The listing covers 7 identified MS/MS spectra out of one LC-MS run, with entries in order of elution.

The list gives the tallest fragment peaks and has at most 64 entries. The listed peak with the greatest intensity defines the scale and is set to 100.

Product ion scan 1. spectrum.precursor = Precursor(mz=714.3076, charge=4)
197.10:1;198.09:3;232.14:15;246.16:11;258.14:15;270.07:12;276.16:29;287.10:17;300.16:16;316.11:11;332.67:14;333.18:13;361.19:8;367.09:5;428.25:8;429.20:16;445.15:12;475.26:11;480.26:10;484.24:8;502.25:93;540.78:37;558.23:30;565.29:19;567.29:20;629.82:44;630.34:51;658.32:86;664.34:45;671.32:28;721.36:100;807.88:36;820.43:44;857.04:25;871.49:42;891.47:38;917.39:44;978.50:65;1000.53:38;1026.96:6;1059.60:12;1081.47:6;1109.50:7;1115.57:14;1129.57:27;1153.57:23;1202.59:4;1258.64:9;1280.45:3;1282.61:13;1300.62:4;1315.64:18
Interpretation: NGDNNSSNHNGEGNGPSSHSAVGPSFTGR (prob. 90%)
Precursor error: -1.2 ppm | Protein match: Transcription factor 20 (Tcf20, Q9EPQ8) | Location: 696-724 | Residues the ladder does not order: N1-D3, N4-E12, G13-S17, G28-R29
Peak labels:
y2	232.14
y3	333.18
y4	480.26
y5	567.29
y6	664.34
y6^2	332.67
y7	721.36
y7^2	361.19
y8	820.43
y9	891.47
y10	978.50
y11	1115.57
y12	1202.59
y17^2	807.88
b3	287.10
b3-17	270.07
b13-17	1280.45
internal SAV	258.14
Looks chimeric with: IGEEEIQKPEEK (2+), giving y2 276.16, b3 300.16, b4 429.20, y4 502.25, y5 630.34, b6 671.32, y7 871.49, y8 1000.53, y9 1129.57, b10 1153.57, b11 1282.61, y11 1315.64

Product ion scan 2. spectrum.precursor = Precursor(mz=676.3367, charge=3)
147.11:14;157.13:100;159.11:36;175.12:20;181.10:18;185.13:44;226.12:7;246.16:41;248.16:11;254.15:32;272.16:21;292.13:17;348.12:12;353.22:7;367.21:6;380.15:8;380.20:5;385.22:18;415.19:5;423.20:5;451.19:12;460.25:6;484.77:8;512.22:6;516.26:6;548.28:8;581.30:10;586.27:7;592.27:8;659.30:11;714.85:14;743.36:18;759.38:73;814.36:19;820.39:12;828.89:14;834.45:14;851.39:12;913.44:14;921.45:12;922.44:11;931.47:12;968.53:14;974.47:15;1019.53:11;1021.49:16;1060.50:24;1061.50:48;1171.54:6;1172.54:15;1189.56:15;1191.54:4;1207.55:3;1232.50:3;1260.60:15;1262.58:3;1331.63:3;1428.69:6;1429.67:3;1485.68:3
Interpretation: AISVGNGPAAQSSQPNYHTK (prob. 99%)
Precursor error: +0.7 ppm | Protein match: Probable JmjC domain-containing histone demethylation protein 2C (Jmjd1c, Q69ZK6) | Location: 1341-1360 | Residues the ladder does not order: A1-I2, G5-N6, S13-Q14, P15-N16
Peak labels:
y1	147.11
y2	248.16
y3	385.22
y4	548.28
y6	759.38
y6^2	380.20
y8	974.47
y9	1061.50
y10	1189.56
y11	1260.60
y12	1331.63
y13	1428.69
y13^2	714.85
y14^2	743.36
y16^2	828.89
b2	185.13
b3	272.16
y3-18	367.21
y10-18	1171.54
y10-17	1172.54
y18-17^2	913.44
b3-18	254.15
b4-18	353.22
b7-18	581.30
a2	157.13
internal QP	226.12
internal PNYH	512.22

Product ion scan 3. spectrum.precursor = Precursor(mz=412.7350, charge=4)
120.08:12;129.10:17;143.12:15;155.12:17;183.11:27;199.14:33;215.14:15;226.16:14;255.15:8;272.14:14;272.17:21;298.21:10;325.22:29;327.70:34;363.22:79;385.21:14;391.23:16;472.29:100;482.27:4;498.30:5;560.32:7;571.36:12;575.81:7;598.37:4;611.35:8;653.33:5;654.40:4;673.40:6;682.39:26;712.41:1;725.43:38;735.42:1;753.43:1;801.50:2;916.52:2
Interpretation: RDILSFDKIKEQR (prob. 90%)
Precursor error: +0.3 ppm | Protein match: Scaffold attachment factor B2 (Safb2, Q80YR5) | Location: 651-663 | Residues the ladder does not order: R1-D2, S5-F6, K10-R13
Peak labels:
y4	560.32
y5	673.40
y6	801.50
y7	916.52
y9^2	575.81
b2	272.14
b4	498.30
immonium F	120.08

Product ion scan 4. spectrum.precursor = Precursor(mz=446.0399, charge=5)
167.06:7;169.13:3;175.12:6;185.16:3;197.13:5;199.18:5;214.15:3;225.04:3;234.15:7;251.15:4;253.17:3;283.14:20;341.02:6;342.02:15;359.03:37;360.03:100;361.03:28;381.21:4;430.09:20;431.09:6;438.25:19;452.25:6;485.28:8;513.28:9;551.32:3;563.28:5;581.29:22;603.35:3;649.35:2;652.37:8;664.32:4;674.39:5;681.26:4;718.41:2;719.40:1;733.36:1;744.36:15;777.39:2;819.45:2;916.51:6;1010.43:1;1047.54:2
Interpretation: LRNEYGPVLHMPTSKENLK (prob. 90%)
Precursor error: +0.2 ppm | Protein match: Pleiotropic regulator 1 (Plrg1, Q922V4) | Location: 48-66 | Residues the ladder does not order: L1-E4, Y5-G6, P7-V8, L9-H10, S14-K19
Peak labels:
y6	718.41
y7	819.45
y8	916.51
y9	1047.54
y11^2	649.35
b4	513.28
b6	733.36
b2-17	253.17
a4	485.28
Looks chimeric with: FYEAFSK (2+), giving y2 234.15, y3 381.21, y4 452.25, y5 581.29, y6 744.36

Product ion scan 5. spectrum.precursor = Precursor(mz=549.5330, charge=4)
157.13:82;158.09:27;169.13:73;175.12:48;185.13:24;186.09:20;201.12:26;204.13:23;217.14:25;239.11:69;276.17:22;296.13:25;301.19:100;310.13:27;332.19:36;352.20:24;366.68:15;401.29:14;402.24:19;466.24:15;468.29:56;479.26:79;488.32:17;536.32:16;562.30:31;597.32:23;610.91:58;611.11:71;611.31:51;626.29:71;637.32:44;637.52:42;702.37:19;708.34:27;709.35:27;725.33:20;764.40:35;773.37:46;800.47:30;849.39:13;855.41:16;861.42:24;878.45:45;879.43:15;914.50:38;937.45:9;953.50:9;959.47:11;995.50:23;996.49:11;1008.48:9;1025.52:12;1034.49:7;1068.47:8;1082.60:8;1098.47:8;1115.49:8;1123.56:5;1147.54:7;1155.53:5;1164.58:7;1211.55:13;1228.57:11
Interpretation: THNEHLAGVLKDYSDITPGK (prob. 90%)
Precursor error: +0.5 ppm | Protein match: General transcription factor IIE subunit 2 (Gtf2e2, Q9D902) | Location: 273-292 | Residues the ladder does not order: T1-H2, N3-H5, A7-V9, K11-T17, G19-K20
Peak labels:
y2	204.13
y3	301.19
y10	1123.56
b2	239.11
b5^2	310.13
b6^2	366.68
b9	959.47
b18^2	996.49

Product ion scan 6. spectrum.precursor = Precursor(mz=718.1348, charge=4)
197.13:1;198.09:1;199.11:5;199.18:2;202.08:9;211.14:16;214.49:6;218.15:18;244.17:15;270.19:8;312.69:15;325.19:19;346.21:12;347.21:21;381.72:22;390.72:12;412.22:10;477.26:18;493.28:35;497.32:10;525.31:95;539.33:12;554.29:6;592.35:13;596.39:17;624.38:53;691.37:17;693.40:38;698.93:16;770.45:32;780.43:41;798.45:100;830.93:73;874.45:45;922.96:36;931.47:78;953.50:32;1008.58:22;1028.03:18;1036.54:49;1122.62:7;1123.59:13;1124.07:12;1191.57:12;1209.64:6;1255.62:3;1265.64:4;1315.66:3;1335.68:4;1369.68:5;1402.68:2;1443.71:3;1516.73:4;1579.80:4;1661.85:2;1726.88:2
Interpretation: RIPSAVSSPLNSPLDRSGIDNTVFQAK (prob. 99%)
Precursor error: +0.3 ppm | Protein match: Nuclear pore complex protein Nup153 (Nup153, E9Q3G8) | Location: 328-354 | Residues the ladder does not order: R1-I2, P3-A5, P9-L10, P13-T22, A26-K27
Peak labels:
y2	218.15
y3	346.21
y4	493.28
y5	592.35
y15^2	830.93
y15^3	554.29
y16^2	874.45
y17^2	931.47
y19^2	1036.54
y19^3	691.37
b2	270.19
b5	525.31
b6	624.38
b6^2	312.69
b8	798.45
b10	1008.58
b11	1122.62
y17-17^2	922.96
y19-17^2	1028.03
b8-18	780.43
b8-18^2	390.72
a5	497.32
a6	596.39
a8	770.45
internal NS	202.08
internal IP	211.14
internal PLN	325.19
internal SPLN	412.22

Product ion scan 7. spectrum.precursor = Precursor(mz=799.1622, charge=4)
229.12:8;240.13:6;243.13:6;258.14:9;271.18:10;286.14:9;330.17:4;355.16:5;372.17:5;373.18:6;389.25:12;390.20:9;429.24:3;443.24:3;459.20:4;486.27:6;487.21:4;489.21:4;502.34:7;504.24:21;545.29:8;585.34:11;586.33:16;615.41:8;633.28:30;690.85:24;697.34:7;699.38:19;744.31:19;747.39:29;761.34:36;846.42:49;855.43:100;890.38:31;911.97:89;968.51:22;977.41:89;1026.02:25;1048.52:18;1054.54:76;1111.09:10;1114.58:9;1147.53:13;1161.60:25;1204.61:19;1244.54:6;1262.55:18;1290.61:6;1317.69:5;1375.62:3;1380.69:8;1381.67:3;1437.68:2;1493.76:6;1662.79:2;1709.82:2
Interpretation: RSELVNWYLKEIESEIDSEEELINKK (prob. 90%)
Precursor error: +0.2 ppm | Protein match: DNA replication licensing factor MCM6 (Mcm6, P97311) | Location: 745-770 | Residues the ladder does not order: R1-L4, K10-I12, E13-E15, S18-E21, N24-K26
Peak labels:
y3	389.25
y4	502.34
y5	615.41
y9^2	545.29
y10	1204.61
y11	1317.69
y14	1662.79
b4	486.27
b5	585.34
b6	699.38
b7^2	443.24
b8	1048.52
b9	1161.60
Looks chimeric with: GAGLSATIARSEHEISEIIDGLSEQENNEK (4+), giving y3 390.20, y4 504.24, y5 633.28, y6 761.34, y7 890.38, y8 977.41, b12 1114.58, y10 1147.53, y11 1262.55, y12 1375.62, b14 1380.69

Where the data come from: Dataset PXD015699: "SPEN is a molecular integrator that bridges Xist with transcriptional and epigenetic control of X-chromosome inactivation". Taxonomy: Mus musculus. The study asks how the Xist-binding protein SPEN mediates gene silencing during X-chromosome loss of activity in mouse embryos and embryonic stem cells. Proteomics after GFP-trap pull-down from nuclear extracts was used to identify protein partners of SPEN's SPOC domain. The sample: material: nuclear extract; extract: GFP-trap immunoprecipitate. Digested with trypsin. For these measurements the instrument was Q Exactive HF-X and fragmentation was done by HCD.